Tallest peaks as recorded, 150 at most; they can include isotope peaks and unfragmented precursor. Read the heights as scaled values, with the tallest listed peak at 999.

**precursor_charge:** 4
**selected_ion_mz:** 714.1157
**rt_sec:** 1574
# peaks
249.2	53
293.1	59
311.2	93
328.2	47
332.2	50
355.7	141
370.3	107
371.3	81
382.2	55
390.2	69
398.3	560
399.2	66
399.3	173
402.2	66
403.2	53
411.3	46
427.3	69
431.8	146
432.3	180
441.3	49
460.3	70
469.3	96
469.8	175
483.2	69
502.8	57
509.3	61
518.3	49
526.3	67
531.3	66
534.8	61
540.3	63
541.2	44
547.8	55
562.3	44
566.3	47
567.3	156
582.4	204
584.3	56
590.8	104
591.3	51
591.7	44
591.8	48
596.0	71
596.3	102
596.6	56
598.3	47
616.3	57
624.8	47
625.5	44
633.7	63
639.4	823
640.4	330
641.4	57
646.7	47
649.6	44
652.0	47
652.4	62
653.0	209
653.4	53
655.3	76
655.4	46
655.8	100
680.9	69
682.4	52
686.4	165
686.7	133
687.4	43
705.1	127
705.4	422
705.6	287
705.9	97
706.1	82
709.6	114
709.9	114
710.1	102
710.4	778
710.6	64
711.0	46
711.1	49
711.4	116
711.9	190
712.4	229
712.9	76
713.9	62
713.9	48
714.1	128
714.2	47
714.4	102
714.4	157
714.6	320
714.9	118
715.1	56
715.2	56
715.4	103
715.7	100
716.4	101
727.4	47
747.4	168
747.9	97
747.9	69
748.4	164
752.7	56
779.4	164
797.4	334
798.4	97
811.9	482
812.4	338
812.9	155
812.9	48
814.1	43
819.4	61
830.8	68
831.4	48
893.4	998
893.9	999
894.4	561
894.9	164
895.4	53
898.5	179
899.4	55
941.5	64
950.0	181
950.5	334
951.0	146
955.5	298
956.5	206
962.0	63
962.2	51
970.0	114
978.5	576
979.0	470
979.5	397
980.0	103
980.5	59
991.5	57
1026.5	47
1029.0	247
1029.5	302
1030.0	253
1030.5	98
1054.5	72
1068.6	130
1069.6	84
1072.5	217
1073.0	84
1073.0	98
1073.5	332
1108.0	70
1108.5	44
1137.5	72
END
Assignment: RAAVPSGASTGIYEALELRDNDKTRY (secure, 99%)
Mass error: -2.8 ppm
Explained intensity: 39%
Bonds covered: 15 of 25
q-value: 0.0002
From protein: Alpha-enolase (ENO1, P06733)
Residues: 32-57
Protein's organism: Homo sapiens
Ion assignments: b8++ (355.7), a4 (370.3), b4 (398.3), y4 (567.3), b6 (582.4), y9++ (590.8), b13++ (616.3), b7 (639.4), b7 isotope (640.4), y5 (682.4), b8 (710.4), y11++ (711.9), y12++ (747.4), b9-H2O or y6-NH3 (779.4), b9 (797.4), b9 isotope (798.4), y13++ (811.9), y14++ (893.4), b10 (898.5), b10 isotope (899.4), y15++ (950.5), b11 (955.5), b11 isotope (956.5), y16++ (978.5), y17++ (1029.0), b20++ (1030.0), b12 (1068.6), b12 isotope (1069.6), y18++ (1072.5), y19++ (1108.0)

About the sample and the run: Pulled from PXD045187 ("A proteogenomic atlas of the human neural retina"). Sampled organism(s): Homo sapiens. Sample conditions: material: neural retina; clinical group: healthy (no visual impairment). enzyme=chymotrypsin. Instrument used: timsTOF Pro 2. Expect fragment mass errors of up to 0.5 m/z.